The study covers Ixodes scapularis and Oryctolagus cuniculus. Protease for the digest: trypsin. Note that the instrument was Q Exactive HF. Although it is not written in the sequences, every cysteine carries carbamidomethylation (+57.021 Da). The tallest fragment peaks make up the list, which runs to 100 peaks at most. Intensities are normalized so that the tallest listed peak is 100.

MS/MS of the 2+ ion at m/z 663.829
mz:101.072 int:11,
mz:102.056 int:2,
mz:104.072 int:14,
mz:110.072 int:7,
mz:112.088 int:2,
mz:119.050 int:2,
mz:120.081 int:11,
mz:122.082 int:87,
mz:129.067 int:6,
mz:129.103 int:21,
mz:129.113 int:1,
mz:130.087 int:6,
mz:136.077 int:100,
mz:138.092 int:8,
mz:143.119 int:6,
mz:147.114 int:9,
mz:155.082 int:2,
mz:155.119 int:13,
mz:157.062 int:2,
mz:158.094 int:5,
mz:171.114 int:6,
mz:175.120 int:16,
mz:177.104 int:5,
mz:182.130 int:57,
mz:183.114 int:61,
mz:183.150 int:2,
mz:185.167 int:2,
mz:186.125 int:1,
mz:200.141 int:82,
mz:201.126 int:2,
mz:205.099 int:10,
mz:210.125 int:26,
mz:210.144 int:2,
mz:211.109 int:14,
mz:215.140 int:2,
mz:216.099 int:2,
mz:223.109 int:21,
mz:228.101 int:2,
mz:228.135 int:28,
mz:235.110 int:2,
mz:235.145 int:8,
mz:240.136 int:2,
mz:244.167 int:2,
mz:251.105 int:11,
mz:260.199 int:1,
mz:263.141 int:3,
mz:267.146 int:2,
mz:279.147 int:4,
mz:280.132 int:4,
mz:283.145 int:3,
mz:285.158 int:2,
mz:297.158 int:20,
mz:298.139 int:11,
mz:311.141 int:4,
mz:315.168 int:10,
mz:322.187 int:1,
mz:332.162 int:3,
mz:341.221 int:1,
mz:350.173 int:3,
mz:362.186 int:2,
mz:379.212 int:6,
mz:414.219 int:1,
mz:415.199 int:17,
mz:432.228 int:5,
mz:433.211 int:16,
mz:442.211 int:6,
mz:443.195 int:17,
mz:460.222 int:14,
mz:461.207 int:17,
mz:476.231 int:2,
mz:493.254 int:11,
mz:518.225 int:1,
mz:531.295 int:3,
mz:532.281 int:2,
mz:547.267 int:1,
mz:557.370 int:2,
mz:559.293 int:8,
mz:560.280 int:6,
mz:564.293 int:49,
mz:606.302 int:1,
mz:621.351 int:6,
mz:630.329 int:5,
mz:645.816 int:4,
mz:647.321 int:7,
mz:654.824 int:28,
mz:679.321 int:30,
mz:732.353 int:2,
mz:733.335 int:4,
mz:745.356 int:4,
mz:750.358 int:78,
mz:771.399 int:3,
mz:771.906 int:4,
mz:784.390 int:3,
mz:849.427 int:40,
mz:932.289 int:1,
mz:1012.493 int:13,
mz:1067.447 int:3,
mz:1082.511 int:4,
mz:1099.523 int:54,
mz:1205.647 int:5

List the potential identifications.
#1 QVSYVADANGFR | 99%

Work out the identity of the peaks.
{"a1": 101.07, "R-NH3 immonium": 112.09, "F immonium": 120.08, "R immonium": 129.11, "Y immonium": 136.08, "VA-CO internal": 143.12, "y1-NH3": 158.09, "VA internal": 171.11, "y1": 175.12, "GF-CO internal": 177.10, "a2": 200.14, "GF internal": 205.10, "b2-H2O": 210.13, "b2-NH3": 211.11, "SY-CO internal": 223.11, "b2": 228.14, "YV-CO internal": 235.15, "SY internal": 251.11, "YV internal": 263.14, "b3-H2O": 297.16, "b3-NH3": 298.14, "b3": 315.17, "y2": 322.19, "VSY-H2O internal": 332.16, "VSY internal": 350.17, "y3-NH3": 362.19, "y3": 379.21, "b4-H2O": 460.22, "b4-NH3": 461.21, "y4-NH3": 476.23, "y4": 493.25, "y5-NH3": 547.27, "b5-H2O": 559.29, "b5-NH3": 560.28, "y5": 564.29, "b6-H2O": 630.33, "precursor-H2O(2+)": 654.82, "y6": 679.32, "y7-H2O": 732.35, "y7-NH3": 733.34, "b7-H2O": 745.36, "y7": 750.36, "y8": 849.43, "y9": 1012.49, "y10": 1099.52}

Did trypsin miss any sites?
No, none.

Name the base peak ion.
The peak at m/z 136.077 is assigned to Y immonium, which represents the immonium ion of tyrosine.